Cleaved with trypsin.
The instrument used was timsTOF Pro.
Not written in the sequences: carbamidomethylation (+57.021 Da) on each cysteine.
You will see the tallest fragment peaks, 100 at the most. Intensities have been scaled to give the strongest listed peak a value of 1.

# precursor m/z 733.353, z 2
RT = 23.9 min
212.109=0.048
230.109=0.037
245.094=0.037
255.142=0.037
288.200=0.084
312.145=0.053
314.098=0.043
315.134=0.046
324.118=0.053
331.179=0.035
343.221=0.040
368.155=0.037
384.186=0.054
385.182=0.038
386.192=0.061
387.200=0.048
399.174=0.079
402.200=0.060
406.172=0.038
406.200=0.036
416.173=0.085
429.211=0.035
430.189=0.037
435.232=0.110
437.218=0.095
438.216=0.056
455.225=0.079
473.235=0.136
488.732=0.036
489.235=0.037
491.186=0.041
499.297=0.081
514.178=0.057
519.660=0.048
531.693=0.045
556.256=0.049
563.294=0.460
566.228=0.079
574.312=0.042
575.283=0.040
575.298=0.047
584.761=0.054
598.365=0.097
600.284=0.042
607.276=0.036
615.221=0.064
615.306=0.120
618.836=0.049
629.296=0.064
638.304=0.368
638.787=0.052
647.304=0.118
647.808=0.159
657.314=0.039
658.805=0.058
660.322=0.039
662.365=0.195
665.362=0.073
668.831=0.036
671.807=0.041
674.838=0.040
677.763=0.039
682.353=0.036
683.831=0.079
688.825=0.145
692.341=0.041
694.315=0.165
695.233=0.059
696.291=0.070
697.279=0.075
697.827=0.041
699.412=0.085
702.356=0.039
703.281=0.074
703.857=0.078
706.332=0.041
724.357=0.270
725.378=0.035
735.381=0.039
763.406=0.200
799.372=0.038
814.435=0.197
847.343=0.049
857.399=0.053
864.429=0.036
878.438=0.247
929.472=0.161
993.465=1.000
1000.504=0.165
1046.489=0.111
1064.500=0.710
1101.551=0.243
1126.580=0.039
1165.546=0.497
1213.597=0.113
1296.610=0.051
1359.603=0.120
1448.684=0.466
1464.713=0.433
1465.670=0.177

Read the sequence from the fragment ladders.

The precursor sits at m/z 733.353 with charge 2+, so the neutral mass is 1464.691 Da.

From a start of water plus a proton (19.018), the y ions read from the C-terminal end:
y2 288.200: +269.182 = maybe L/I + R; order not shown
y3 435.232: +147.032 = M(+15.99)
y4 563.294: +128.062 = Q
y5 662.365: +99.071 = V
y6 763.406: +101.041 = T
y7 878.438: +115.032 = D
y8 993.465: +115.027 = D
y9 1064.500: +71.035 = A
y10 1165.546: +101.046 = T
From: last y ion; to: whole peptide (MH+); difference: 300.15 = a gap (residues unknown)

Stepping through the b ions from the N-terminus, beginning from a proton (1.007):
b? 402.200: +401.193 = a gap (residues unknown)
b? 473.235: +71.035 = A
b? 703.281: +230.046 = perhaps D + D

Reading, N- to C-terminus: [300.15 Da]TADDTVQM[+15.9949][269.182 Da] (unresolved stretches are given as masses).

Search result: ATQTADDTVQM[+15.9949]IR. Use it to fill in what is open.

ATQ accounts for the 300.15 gap (calc. 300.143).
IR accounts for the 269.182 gap (calc. 269.185).
Its calculated mass is 1464.688 Da, and the precursor gives 1464.691.

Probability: 99%
Ion assignments: y(8) at 993.465; y(9) at 1064.500; y(10) at 1165.546; y(4) at 563.294; y(11)-H2O^2 at 638.304; precursor-H2O^2 at 724.357; y(7) at 878.438; y(10)-CH4SO at 1101.551; y(6) at 763.406; y(7)-CH4SO at 814.435; y(5) at 662.365; y(9)-CH4SO at 1000.504; y(11)^2 isotope at 647.808; y(12)-H2O^2 at 688.825; b(5) at 473.235; y(11)-CH4SO^2 at 615.306; y(11)^2 at 647.304; y(9)-H2O at 1046.489; y(3) at 435.232; y(5)-CH4SO at 598.365; int(QTAD) at 416.173; y(6)-CH4SO at 699.412; y(2) at 288.200; y(4)-CH4SO at 499.297; b(5)-H2O at 455.225; b(7) at 703.281; b(4) at 402.200; b(4)-H2O at 384.186; y(11)-NH3^2 at 638.787; y(12)^2 at 697.827; y(8)-NH3^2 isotope at 489.235; y(8)-NH3^2 at 488.732